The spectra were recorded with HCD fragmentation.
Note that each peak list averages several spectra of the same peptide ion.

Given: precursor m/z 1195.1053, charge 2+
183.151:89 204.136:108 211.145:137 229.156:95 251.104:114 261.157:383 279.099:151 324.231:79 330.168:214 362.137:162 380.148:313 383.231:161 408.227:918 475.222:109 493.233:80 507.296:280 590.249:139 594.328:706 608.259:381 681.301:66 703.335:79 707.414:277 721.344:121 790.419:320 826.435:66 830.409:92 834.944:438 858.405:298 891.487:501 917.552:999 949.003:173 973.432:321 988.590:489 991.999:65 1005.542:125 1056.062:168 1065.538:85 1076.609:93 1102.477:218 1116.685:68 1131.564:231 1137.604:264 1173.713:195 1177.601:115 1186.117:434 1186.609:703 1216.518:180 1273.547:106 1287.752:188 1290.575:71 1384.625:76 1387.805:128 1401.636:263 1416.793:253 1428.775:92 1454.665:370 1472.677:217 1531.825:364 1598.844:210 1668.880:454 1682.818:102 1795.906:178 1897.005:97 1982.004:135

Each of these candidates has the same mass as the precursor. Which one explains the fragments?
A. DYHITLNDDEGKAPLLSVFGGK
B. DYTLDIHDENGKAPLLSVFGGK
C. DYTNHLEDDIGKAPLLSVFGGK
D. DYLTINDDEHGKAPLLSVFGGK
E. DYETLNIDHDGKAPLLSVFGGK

Option B: DYTLDIHDENGKAPLLSVFGGK. Totals of matched b and y ions: 20 for A, 36 for B, 22 for C, 23 for D and 20 for E.

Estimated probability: 99%
Peak assignments: {"183.15": "internal PL-CO", "204.14": "y_2", "211.15": "internal PL", "251.10": "a_2", "261.16": "y_3", "279.10": "b_2", "324.23": "internal PLL", "330.17": "internal TLD", "362.14": "b_3-H2O", "380.15": "b_3", "408.23": "y_4", "475.22": "b_4-H2O", "493.23": "b_4", "507.30": "y_5", "590.25": "b_5-H2O", "594.33": "y_6", "608.26": "b_5", "703.34": "b_6-H2O", "707.41": "y_7", "721.34": "b_6", "826.44": "y_16-NH3 2+", "830.41": "a_7", "834.94": "y_16 2+", "858.41": "b_7", "891.49": "y_17 2+", "917.55": "y_9", "949.00": "y_18 2+", "973.43": "b_8", "988.59": "y_10", "1005.54": "y_19 2+", "1056.06": "y_20 2+", "1102.48": "b_9", "1116.69": "y_11", "1137.60": "y_21 2+", "1173.71": "y_12", "1186.12": "p-H2O 2+", "1186.61": "p-NH3 2+", "1216.52": "b_10", "1273.55": "b_11", "1287.75": "y_13", "1401.64": "b_12", "1416.79": "y_14", "1454.67": "b_13-H2O", "1472.68": "b_13", "1531.83": "y_15", "1668.88": "y_16", "1682.82": "b_15", "1795.91": "b_16", "1897.01": "y_18", "1982.00": "b_18"}